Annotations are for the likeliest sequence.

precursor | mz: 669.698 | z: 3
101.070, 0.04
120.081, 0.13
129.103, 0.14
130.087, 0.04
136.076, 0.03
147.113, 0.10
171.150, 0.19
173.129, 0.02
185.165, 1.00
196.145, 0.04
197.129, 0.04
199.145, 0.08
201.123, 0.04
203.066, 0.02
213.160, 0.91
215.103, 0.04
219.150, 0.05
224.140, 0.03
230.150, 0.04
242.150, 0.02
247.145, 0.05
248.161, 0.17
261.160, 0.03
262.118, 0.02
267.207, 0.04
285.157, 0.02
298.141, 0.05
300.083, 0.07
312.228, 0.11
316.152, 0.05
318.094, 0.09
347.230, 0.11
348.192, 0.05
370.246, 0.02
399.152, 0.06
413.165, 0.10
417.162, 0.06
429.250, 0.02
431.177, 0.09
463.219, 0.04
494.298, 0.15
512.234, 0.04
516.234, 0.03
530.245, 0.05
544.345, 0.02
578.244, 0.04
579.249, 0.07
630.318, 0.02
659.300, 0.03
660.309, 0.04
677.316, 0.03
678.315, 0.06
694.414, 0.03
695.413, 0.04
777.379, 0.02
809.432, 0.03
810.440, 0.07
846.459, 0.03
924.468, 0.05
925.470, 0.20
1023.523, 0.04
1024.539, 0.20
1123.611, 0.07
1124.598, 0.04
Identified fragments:
147.113	y1
544.345	y5
846.459	y8
242.150	b2
129.103	y1-H2O
130.087	y1-NH3
370.246	y3-H2O
224.140	b2-H2O
101.070	a1
120.081	imm(F)
Leading candidate: QLTSEVKDFLSSQGVQIK
Reliability: toss-up
Could also be: none
Measured neutral mass: 2006.072 Da

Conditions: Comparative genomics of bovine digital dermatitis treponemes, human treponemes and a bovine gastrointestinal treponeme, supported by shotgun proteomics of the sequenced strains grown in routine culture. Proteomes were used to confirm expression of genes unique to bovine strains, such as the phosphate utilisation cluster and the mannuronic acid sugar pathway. Experimental condition: organism: Treponema pedis; material: cell pellet. Digestion: trypsin. Spectrometer: Q Exactive.